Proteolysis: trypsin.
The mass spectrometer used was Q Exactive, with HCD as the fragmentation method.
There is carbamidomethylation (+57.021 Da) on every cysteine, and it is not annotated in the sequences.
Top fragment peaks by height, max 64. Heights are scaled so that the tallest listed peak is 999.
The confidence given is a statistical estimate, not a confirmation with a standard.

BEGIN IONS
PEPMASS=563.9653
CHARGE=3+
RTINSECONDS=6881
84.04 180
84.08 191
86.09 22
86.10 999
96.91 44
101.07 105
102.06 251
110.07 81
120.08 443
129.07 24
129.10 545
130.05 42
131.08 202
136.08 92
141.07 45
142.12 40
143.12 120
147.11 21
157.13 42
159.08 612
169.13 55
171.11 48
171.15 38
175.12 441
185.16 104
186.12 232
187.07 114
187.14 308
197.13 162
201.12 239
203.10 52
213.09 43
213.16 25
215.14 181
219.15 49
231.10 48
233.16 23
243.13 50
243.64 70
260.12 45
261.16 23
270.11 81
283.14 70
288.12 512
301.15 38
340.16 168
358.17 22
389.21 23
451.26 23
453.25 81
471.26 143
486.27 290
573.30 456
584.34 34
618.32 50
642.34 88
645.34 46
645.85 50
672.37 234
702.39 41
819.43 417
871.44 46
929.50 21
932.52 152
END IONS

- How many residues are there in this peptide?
  Residues: 16.

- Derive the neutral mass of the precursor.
  The expression (m/z − 1.00728) × 3 evaluates to 1688.874 Da.

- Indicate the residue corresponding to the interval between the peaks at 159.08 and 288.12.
  The interval measures 129.04 and matches glutamate (E), residue mass 129.04.

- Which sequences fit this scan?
  #1 TGEIGDGKIFVSPVDR (confidence 99%)

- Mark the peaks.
  E-H2O immonium 84.04
K-NH3 immonium 84.08
L/I immonium 86.10
E immonium 102.06
F immonium 120.08
a2 131.08
b2-H2O 141.07
int. IG-CO 143.12
b2 159.08
int. PV-CO 169.13
int. IG 171.11
y1 175.12
int. GK 186.12
int. GE 187.07
int. PV 197.13
int. EI-CO 215.14
int. IF-CO 233.16
int. EI 243.13
y4++ 243.64
a3 260.12
int. IF 261.16
b3-H2O 270.11
b3 288.12
int. DGK 301.15
int. GDGK 358.17
y3 389.21
y4 486.27
y5 573.30
b13-H2O++ 642.34
y12++ 645.34
y12++ iso1 645.85
y6 672.37
y7 819.43
y8 932.52